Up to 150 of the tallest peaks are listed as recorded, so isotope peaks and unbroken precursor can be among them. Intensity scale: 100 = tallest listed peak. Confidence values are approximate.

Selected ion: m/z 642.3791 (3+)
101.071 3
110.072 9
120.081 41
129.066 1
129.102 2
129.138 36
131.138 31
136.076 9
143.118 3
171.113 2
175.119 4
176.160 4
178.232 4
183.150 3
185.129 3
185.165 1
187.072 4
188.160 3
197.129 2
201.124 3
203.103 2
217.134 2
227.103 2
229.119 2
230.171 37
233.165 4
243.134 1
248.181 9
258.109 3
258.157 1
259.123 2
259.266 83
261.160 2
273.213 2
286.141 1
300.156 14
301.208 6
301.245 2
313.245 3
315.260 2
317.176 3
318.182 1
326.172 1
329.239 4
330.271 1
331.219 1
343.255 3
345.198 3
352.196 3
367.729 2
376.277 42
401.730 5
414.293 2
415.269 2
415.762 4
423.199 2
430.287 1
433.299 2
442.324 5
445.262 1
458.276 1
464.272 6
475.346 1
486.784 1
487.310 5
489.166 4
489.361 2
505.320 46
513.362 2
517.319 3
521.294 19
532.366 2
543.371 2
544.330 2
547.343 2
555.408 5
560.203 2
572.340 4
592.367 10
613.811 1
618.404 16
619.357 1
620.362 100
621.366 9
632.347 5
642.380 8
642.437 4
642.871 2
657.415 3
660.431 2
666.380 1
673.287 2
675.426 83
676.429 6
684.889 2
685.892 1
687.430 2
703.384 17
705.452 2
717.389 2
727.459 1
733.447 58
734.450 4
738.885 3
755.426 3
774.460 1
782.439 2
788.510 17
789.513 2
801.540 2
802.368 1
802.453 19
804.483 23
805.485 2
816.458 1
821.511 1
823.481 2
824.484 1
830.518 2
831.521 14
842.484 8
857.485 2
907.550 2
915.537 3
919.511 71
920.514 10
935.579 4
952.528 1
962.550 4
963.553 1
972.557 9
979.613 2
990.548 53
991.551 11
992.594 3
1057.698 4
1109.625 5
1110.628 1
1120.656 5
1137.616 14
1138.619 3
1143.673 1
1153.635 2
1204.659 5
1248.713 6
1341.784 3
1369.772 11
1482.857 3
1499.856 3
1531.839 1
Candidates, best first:
#1 (+229.16)-AYGVIADAFIGIEK(+229.16), 99%
Mods: a TMT 6/10/11-plex tag on the N-terminus and a TMT 6/10/11-plex tag on K14
Elemental formula: C85[13C]8H147N17[15N]2O24
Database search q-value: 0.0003
From protein: Flavohemoprotein (hmp, P49852)
Position in protein: 125-138
Fragment annotation:
- 120.081: imm F
- 129.138: reporter
- 131.138: reporter
- 136.076: imm Y
- 143.118: internal-IG-CO
- 171.113: internal-IG
- 185.129: internal-IA
- 187.072: internal-AD
- 230.171: whole tag
- 233.165: internal-FI-CO
- 243.134: internal-IE
- 258.109: internal-ADA
- 261.160: internal-FI
- 273.213: a1
- 300.156: internal-IAD
- 301.208: b1
- 318.182: internal-FIG
- 376.277: y1
- 464.272: b2
- 487.310: y2-H2O
- 505.320: y2
- 521.294: b3
- 592.367: a4
- 618.404: y3
- 620.362: b4
- 621.366: b4 M+1
- 642.380: precursor^3
- 657.415: y4-H2O
- 675.426: y4
- 676.429: y4 M+1
- 705.452: a5
- 733.447: b5
- 734.450: b5 M+1
- 788.510: y5
- 789.513: y5 M+1
- 804.483: b6
- 805.485: b6 M+1
- 919.511: b7
- 920.514: b7 M+1
- 935.579: y6
- 962.550: a8
- 963.553: a8 M+1
- 990.548: b8
- 991.551: b8 M+1
- 1109.625: a9
- 1110.628: a9 M+1
- 1137.616: b9
- 1138.619: b9 M+1
- 1531.839: b13-H2O

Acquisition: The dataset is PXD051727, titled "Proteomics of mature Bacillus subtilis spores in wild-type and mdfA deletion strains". This one is from Bacillus subtilis PY79. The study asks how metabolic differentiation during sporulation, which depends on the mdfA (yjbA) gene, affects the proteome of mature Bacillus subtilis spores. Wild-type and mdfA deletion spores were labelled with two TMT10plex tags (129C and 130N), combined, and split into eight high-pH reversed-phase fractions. Experimental condition: strain: PY79; material: mature spores; extract: high pH reversed-phase peptide fraction; fraction: 5. Proteins were proteolysed with trypsin. The experiment used Orbitrap Fusion as its mass spectrometer.